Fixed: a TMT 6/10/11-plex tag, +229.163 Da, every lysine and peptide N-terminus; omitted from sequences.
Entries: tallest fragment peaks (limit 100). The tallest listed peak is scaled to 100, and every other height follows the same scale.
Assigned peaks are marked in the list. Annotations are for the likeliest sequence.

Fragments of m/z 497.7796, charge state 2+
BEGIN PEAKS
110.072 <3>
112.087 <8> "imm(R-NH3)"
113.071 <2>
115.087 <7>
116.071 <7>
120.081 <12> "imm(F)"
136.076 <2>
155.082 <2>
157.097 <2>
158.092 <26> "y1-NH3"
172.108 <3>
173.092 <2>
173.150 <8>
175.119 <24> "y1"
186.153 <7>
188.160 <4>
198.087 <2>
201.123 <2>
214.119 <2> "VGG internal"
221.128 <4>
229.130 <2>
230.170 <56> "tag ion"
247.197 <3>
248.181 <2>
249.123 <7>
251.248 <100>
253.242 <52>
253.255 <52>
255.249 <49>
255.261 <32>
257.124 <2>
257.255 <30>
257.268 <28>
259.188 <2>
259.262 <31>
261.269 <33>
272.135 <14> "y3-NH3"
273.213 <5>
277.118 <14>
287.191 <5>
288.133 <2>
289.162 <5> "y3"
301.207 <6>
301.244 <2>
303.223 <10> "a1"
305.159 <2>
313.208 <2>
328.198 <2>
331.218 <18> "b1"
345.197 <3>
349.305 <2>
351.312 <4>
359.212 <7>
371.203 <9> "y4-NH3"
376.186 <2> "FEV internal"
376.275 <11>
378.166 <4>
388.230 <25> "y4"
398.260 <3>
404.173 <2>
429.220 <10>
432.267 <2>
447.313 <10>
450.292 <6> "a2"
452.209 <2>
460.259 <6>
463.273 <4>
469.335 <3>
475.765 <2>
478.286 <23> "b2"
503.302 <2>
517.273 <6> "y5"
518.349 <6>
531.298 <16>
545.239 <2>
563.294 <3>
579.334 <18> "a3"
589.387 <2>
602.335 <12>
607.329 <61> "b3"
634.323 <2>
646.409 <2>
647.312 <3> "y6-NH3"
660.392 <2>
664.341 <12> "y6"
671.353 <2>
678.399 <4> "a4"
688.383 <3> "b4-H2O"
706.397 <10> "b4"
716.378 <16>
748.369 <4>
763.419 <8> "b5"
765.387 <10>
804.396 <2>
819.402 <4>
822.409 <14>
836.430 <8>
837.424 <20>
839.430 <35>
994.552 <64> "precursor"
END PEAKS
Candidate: TFEVGGR
Confidence in the match: 99%
PTMs: only the fixed ones
Chemical formula: C41[13C]4H72N11[15N]O13
Monoisotopic mass: 993.5446 Da
Explained intensity: 36%
Cleavages seen: 6 of 6
From protein: 4-hydroxy-tetrahydrodipicolinate reductase (KIW84_042735, A0A9D4XFA7)
Protein positions: 110-116
Protein's organism: Pisum sativum
Neutral mass: 993.545 Da

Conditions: Sampled organism(s): Lathyrus oleraceus subsp. oleraceus. Experimental condition: material: seed protein isolate. The proteins underwent trypsin digestion. Which instrument? Q Exactive.